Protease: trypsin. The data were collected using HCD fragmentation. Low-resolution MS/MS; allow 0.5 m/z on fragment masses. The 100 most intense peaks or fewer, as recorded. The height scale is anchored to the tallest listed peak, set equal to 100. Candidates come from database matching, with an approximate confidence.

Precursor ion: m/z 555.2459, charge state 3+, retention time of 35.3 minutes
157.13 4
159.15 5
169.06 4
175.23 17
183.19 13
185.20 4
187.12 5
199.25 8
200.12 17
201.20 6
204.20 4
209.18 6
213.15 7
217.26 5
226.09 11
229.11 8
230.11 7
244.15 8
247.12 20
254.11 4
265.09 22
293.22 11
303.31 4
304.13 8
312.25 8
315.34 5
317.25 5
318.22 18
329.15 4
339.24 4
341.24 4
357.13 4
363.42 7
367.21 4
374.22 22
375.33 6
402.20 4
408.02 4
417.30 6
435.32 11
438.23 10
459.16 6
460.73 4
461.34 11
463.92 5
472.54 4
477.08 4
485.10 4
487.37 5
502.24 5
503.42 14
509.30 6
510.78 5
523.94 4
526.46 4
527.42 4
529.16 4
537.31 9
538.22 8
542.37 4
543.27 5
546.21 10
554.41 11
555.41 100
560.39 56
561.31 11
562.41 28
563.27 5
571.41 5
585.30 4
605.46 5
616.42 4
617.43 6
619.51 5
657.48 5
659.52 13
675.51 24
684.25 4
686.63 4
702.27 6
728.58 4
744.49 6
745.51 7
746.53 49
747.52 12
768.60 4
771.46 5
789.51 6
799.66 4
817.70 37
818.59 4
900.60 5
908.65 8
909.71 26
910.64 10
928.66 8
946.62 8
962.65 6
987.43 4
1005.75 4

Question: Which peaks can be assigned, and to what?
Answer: {"175.23": "y1 +R", "317.25": "y3 +AA", "503.42": "y5 +EG", "560.39": "y6 +G", "659.52": "y7 +V", "746.53": "y8 +S", "962.65": "y10 +SE", "244.15": "b2 +EN", "341.24": "b3 +P", "789.51": "b7", "745.51": "b15++", "542.37": "y6-H2O", "537.31": "b5-H2O", "771.46": "b7-H2O", "527.42": "a5", "438.23": "y9++ or b4-H2O", "561.31": "y6 13C", "747.52": "y8 13C"}

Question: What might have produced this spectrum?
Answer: ENPDVM(ox)SESVGEGAAR (prob. 0.99)

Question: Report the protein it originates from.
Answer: Jag-related protein (DR_0246, Q9RXR1), residues 169 to 184.

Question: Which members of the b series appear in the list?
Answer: b2, b3, b7 and b15.